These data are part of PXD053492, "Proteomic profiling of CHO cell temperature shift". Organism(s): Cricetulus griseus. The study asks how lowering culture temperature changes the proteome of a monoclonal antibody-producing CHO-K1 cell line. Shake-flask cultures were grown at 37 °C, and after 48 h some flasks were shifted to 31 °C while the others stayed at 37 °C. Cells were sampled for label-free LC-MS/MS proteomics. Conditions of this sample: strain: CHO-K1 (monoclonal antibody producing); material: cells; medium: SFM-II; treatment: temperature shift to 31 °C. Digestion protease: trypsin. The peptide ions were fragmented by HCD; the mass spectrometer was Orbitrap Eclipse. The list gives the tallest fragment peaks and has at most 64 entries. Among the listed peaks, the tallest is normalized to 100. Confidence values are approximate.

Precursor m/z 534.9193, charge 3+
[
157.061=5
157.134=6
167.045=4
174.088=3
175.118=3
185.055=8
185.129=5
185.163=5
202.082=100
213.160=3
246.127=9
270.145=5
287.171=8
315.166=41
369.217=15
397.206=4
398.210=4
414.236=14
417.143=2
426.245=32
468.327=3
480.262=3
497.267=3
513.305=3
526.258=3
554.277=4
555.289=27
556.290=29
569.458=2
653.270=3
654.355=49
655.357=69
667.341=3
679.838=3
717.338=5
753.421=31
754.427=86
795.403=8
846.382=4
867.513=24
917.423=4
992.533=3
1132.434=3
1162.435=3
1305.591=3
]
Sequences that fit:
  IALDSDAAEYGGHQR (fairly confident)
Modified residues: none
Formula: C67H103N21O25
Calculated mass: 1601.7434 Da
Cleavages seen: 8 of 14
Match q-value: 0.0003
Precursor neutral mass: 1601.736 Da
Order not shown by the fragments: I1-A2, D4-A7, G12-Q14
Fragment annotation:
[
157.061=5 n/a
157.134=6 a2
167.045=4 n/a
174.088=3 n/a
175.118=3 y1
185.055=8 n/a
185.129=5 b2
185.163=5 n/a
202.082=100 n/a
213.160=3 n/a
246.127=9 n/a
270.145=5 n/a
287.171=8 n/a
315.166=41 n/a
369.217=15 n/a
397.206=4 n/a
398.210=4 n/a
414.236=14 n/a
417.143=2 n/a
426.245=32 n/a
468.327=3 n/a
480.262=3 n/a
497.267=3 y4
513.305=3 n/a
526.258=3 n/a
554.277=4 y5
555.289=27 n/a
556.290=29 n/a
569.458=2 n/a
653.270=3 y12²⁺
654.355=49 n/a
655.357=69 n/a
667.341=3 n/a
679.838=3 n/a
717.338=5 y6
753.421=31 n/a
754.427=86 n/a
795.403=8 n/a
846.382=4 y7
867.513=24 n/a
917.423=4 y8
992.533=3 n/a
1132.434=3 n/a
1162.435=3 n/a
1305.591=3 n/a
]